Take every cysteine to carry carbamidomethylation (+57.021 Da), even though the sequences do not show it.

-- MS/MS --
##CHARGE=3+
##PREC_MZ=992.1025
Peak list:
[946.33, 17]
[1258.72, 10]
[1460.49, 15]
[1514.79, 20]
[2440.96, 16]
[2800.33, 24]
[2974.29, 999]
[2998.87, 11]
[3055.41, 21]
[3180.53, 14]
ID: DRCPCPCPCPCPCPCPVIRPPPPK
ID confidence: 60%
Could also be: another sequence or form [40%]
Observed mass: 2973.286 Da
Marked peaks:
  2974.29 prec
  1514.79 y13
  946.33 b7
  1460.49 b11

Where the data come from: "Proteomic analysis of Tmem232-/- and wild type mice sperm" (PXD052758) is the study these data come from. In terms of species, the sample is from Mus musculus. Conditions of this sample: material: sperm from caudal epididymis; time: 8 weeks old; multiplexed genotypes: Tmem232 knockout and wild type. The enzyme used for digestion was trypsin. The instrument was timsTOF Pro. Charge deconvolution was applied to those fragments whose charge was readable.